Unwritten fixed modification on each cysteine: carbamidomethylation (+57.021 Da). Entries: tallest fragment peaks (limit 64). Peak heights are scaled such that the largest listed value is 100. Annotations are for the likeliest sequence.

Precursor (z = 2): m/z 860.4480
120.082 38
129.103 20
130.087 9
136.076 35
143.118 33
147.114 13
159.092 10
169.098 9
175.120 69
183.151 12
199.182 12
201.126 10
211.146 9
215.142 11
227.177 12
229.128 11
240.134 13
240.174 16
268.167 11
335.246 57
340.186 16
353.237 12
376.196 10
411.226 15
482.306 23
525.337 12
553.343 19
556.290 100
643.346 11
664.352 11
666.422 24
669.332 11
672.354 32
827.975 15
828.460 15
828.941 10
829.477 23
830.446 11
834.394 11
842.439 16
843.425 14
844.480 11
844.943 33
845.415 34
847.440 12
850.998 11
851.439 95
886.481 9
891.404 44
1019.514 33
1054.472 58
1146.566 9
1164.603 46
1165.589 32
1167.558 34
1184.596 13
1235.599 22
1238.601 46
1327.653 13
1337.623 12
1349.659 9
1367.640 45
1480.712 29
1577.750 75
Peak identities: 556.290 [y4] | 851.439 [prec-H2O 2+] | 1577.750 [y13] | 175.120 [y1] | 1054.472 [y8] | 335.246 [b3-H2O] | 1238.601 [y10] | 1164.603 [b10] | 1367.640 [y11] | 891.404 [y7] | 120.082 [immonium F] | 136.076 [immonium Y] | 1167.558 [y9] | 1480.712 [y12] | 666.422 [b6] | 482.306 [b4] | 829.477 [b7] | 553.343 [b5] | 240.174 [b2] | 411.226 [internal PLEA] | 1327.653 [b11] | 183.151 [internal PL-CO] | 834.394 [y6] | 229.128 [y2-NH3] | 376.196 [y3-NH3] | 1146.566 [b10-H2O] | 211.146 [internal PL]
Candidate sequences: {"K(me)PLEALYGYDYFAR": "90%"}
Elemental formula: C83H118N18O22; Cleavages seen: 11 of 13; Order not shown by the fragments: Y9-D10, F12-A13

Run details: Taxon: Homo sapiens. Conditions of this sample: material: kidney biopsy, formalin-fixed paraffin-embedded; clinical group: focal segmental glomerulosclerosis (children). For digestion, trypsin was used. How were the spectra acquired? On Q Exactive HF, using HCD.